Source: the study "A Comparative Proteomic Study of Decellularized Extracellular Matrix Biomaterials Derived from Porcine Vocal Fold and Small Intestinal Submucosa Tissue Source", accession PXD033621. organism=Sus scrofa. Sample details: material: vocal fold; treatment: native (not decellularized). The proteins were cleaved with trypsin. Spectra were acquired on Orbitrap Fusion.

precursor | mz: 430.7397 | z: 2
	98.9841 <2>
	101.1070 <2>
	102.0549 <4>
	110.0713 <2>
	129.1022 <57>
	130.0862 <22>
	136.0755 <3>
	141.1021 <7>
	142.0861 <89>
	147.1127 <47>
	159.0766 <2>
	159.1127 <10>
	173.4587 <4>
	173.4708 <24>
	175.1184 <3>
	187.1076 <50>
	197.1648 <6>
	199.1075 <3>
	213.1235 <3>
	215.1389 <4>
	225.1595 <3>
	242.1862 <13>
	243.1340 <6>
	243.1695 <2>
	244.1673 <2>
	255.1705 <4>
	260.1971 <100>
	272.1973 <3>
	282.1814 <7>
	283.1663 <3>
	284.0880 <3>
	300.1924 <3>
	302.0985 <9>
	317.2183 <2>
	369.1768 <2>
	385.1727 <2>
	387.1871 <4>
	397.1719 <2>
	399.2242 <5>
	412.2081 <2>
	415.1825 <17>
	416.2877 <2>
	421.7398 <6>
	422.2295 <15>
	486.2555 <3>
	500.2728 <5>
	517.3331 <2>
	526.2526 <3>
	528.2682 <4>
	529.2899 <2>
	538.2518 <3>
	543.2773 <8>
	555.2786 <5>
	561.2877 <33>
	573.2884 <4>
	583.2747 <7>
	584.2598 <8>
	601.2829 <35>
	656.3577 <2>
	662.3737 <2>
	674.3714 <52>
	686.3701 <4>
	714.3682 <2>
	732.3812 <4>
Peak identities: [(101.1070, "imm. K"), (102.0549, "imm. E"), (129.1022, "y1-H2O"), (130.0862, "y1-NH3"), (147.1127, "y1"), (159.1127, "a1"), (215.1389, "internal LE-CO"), (242.1862, "y2-H2O"), (243.1340, "internal LE"), (243.1695, "y2-NH3"), (260.1971, "y2"), (272.1973, "a2"), (282.1814, "b2-H2O"), (283.1663, "b2-NH3"), (284.0880, "internal EGD-H2O"), (300.1924, "b2"), (302.0985, "internal EGD"), (412.2081, "b3-NH3"), (415.1825, "internal LEGD"), (422.2295, "precursor-NH3^2"), (486.2555, "b4"), (543.2773, "y5-H2O"), (561.2877, "y5"), (573.2884, "a5"), (583.2747, "b5-H2O"), (584.2598, "b5-NH3"), (601.2829, "b5"), (656.3577, "y6-H2O"), (674.3714, "y6"), (686.3701, "a6"), (714.3682, "b6")]
Best match: K(cm)LEGDLK
Conf.: 0.75
Competing matches: none close
Neutral mass: 859.465 Da